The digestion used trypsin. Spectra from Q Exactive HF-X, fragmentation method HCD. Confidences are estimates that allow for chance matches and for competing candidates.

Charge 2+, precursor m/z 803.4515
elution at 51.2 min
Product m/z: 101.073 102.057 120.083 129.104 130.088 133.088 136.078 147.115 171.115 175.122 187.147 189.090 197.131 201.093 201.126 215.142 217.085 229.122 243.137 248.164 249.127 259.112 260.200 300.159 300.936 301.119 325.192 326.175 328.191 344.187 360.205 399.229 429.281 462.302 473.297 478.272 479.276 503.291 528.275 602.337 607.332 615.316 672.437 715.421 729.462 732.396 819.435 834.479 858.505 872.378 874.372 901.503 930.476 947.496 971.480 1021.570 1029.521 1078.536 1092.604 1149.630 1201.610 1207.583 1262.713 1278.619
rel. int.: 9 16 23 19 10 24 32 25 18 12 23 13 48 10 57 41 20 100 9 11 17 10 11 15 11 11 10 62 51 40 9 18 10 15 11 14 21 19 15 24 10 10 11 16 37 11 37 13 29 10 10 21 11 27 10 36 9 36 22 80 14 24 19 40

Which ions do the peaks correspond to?
102.057 = E immonium | 129.104 = y1-H2O | 130.088 = y1-NH3 | 136.078 = Y immonium | 147.115 = y1 | 187.147 = a2 | 197.131 = b2-H2O | 215.142 = b2 | 248.164 = y2 | 300.159 = int(EIG) | 326.175 = b3-H2O | 344.187 = b3 | 462.302 = y4 | 672.437 = y6 | 729.462 = y7 | 858.505 = y8 | 1021.570 = y9 | 1092.604 = y10 | 1149.630 = y11 | 1262.713 = y12

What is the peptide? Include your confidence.
ITEIGAYEGPITLTK (high)
Likely co-fragmented peptide: DLVAEMQSTQNELK [z=2] - 229.122 = b2 | 260.200 = y2 | 328.191 = b3 | 399.229 = b4 | 503.291 = y4 | 528.275 = b5 | 732.396 = y6 | 819.435 = y7 | 947.496 = y8 | 1078.536 = y9 | 1207.583 = y10 | 1278.619 = y11